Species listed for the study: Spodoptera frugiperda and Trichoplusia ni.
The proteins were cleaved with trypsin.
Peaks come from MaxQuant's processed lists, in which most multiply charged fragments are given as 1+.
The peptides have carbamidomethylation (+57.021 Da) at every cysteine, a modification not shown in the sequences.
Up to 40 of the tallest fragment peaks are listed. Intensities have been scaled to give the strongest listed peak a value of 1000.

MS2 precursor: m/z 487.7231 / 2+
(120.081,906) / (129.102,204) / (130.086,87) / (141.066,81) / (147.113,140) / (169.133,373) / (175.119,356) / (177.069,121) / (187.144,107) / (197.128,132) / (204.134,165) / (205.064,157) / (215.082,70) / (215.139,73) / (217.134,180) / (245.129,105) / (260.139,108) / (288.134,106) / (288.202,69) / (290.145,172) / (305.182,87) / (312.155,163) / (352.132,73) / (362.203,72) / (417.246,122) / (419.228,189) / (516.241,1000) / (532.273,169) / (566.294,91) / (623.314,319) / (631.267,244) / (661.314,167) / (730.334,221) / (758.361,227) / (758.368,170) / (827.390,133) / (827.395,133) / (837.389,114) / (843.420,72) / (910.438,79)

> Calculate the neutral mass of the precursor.
That works out to 973.432 Da: (m/z − 1.00728) × 2.

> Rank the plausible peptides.
1. M(+15.99)GFGFGGTGK (confident)

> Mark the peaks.
m/z 120.081: Imm-F
m/z 623.314: y7
m/z 129.102: y1-H2O
m/z 419.228: y5
m/z 204.134: y2
m/z 205.064: b2
m/z 147.113: y1
m/z 177.069: a2
m/z 288.134: b3-CH4SO
m/z 566.294: y6
m/z 305.182: y3
m/z 130.086: y1-NH3
m/z 141.066: b2-CH4SO
m/z 352.132: b3
m/z 362.203: y4

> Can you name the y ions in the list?
y1, y2, y3, y4, y5, y6 and y7.

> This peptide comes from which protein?
ATP-dependent RNA helicase (SFRICE_006635, A0A2H1W1Y1, Spodoptera frugiperda), residues 160 to 169; the same sequence is also encoded elsewhere (other genes: 1).

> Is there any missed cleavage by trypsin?
The peptide contains none.